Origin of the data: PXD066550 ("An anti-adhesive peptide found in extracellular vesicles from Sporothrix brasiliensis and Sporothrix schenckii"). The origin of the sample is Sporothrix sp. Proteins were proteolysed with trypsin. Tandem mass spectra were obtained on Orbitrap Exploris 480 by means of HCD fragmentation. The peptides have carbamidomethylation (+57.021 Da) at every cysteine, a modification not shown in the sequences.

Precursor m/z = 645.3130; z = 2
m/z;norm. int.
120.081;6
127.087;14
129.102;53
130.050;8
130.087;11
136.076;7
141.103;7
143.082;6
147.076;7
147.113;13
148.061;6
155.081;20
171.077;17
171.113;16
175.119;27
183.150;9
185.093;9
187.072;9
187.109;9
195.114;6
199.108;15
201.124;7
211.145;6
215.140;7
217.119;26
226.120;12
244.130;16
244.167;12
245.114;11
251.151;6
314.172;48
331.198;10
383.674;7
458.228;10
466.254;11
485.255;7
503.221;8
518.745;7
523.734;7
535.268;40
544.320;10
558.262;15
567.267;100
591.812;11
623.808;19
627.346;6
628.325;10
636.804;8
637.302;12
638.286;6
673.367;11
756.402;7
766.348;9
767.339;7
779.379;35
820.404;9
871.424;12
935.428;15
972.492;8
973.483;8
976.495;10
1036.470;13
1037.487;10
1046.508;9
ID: (+43.01)-LPTDM(+15.99)ESGRPK
Posterior probability: 0.85
Modifications: carbamylation on the N-terminus and oxidation on M5 | Molecular formula: C52H88N16O20S | Matched intensity: 40% | Backbone bonds with an ion: 8 of 10 | Order not shown by the fragments: S7-R9
Assigned peaks:
ion	m/z
y10^2	567.267
a1	129.102
y10-CH4SO^2	535.268
y10-H2O^2	558.262
y8	935.428
y9	1036.470
y1	147.113
prec-NH3^2 iso1	637.302
y8-CH4SO	871.424
y2	244.167
y1-NH3	130.087
y6	673.367
y5	544.320
y7	820.404
prec-NH3^2	636.804
b9^2	523.734
y7-CH4SO	756.402
y9^2	518.745